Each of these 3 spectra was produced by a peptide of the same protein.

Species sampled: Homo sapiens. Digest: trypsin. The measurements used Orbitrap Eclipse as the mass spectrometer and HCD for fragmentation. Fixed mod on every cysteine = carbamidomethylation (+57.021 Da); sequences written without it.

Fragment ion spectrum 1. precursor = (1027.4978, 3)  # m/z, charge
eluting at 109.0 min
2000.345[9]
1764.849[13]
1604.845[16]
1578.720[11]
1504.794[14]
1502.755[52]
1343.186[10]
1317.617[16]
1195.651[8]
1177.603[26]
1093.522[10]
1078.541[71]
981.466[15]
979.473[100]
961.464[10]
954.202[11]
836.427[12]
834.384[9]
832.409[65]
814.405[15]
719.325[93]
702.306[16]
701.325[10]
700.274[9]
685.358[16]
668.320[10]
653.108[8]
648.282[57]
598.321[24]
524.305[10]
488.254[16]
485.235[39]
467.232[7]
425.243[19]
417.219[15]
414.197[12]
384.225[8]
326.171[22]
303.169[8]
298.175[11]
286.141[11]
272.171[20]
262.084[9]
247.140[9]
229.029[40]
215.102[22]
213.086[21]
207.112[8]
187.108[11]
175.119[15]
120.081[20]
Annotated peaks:
* 175.119 = y1+
* 417.219 = y3+
* 488.254 = y4+
* 648.282 = y5+
* 719.325 = y6+
* 979.473 = y8+
* 1078.541 = y9+
* 1177.603 = y10+
* 1502.755 = y13+
* 215.102 = b2+
* 286.141 = b3+
* 414.197 = b4+
* 485.235 = b5+
* 598.321 = b6+
* 685.358 = b7+
* 832.409 = b8+
* 961.464 = b9+
* 1317.617 = b12+
* 1578.720 = b14+
* 702.306 = y6-NH3+
* 467.232 = b5-H2O+
* 668.320 = b7-NH3+
* 814.405 = b8-H2O+
* 187.108 = a2+
* 213.086 = internal-PD
* 262.084 = internal-CT
* 326.171 = internal-PDL
* 384.225 = internal-AQAL
* 524.305 = internal-PDLVV
* 120.081 = imm(F)
Peptide matches:
1) DVAQALSFEDQICTPDLVVFLACANQR (confidence 99%)

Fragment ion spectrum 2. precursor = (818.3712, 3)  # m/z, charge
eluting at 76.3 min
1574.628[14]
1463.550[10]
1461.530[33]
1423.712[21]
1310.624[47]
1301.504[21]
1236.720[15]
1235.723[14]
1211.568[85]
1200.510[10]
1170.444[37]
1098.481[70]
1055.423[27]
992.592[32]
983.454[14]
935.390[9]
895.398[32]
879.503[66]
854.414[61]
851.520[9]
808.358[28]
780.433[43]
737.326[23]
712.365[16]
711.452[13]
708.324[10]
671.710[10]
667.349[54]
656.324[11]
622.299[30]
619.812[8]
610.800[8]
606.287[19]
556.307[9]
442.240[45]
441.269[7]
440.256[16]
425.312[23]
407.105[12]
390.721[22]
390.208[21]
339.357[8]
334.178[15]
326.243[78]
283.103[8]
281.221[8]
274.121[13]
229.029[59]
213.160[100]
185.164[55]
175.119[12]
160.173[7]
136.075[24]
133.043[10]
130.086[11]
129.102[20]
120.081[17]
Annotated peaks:
* 175.119 = y1+
* 390.208 = y3+
* 622.299 = y5+
* 737.326 = y6+
* 808.358 = y7+
* 895.398 = y8+
* 1055.423 = y9+
* 1170.444 = y10+
* 1301.504 = y11+
* 1461.530 = y12+
* 1574.628 = y13+
* 442.240 = b4+
* 667.349 = b6+
* 334.178 = b6++
* 780.433 = b7+
* 390.721 = b7++
* 879.503 = b8+
* 440.256 = b8++
* 992.592 = b9+
* 326.243 = internal-LVI
* 407.105 = internal-CMD
* 133.043 = imm(C(cam))
Peptide matches:
1) RIGDPQLVICMDCSADTMTNR (confidence 99%)

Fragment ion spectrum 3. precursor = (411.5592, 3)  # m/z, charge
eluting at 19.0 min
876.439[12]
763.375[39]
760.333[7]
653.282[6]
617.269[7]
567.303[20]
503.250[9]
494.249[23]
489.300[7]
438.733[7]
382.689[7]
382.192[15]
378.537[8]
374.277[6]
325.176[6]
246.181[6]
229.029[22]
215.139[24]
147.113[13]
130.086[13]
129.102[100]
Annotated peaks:
* 147.113 = y1+
* 246.181 = y2+
* 374.277 = y3+
* 489.300 = y4+
* 763.375 = y7+
* 382.192 = y7++
* 438.733 = y8++
* 503.250 = y9++
* 567.303 = y10++
* 378.537 = y10+++
* 494.249 = b9++
* 129.102 = y1-H2O+
* 130.086 = y1-NH3+
Peptide matches:
1) VKELGGCDKVK (confidence 99%)

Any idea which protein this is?
Adenylate kinase isoenzyme 5 (AK5, Q9Y6K8).

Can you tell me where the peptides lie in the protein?
VKELGGCDKVK (45-55), DVAQALSFEDQICTPDLVVFLACANQR (223-249), RIGDPQLVICMDCSADTMTNR (476-496).

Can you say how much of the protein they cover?
10% of the protein: 59 of 562 residues.